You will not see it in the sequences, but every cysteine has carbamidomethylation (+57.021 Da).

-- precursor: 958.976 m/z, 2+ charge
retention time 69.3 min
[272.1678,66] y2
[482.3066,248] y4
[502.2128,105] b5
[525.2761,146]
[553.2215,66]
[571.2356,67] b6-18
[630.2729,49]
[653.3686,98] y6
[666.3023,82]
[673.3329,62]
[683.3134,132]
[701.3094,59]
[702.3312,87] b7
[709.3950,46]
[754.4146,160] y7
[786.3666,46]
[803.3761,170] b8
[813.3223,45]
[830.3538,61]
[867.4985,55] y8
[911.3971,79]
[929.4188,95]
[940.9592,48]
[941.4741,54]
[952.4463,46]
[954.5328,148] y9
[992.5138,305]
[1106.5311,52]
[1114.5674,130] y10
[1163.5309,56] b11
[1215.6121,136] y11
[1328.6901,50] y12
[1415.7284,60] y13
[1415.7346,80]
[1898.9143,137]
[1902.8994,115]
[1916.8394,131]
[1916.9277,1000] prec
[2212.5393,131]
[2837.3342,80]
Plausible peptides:
1) EGDSLSLTCSITGNPLPR | confident, 99%
Elemental formula: C79H133N23O30S; Theoretical neutral mass: 1915.9309 Da; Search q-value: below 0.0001; Measured neutral mass: 1915.937 Da; Residues the ladder does not order: E1-L5, G13-N14, P15-L16, P17-R18

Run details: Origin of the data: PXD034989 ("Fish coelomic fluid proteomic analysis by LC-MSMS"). Digestion was done with trypsin. Instrument | timsTOF Pro.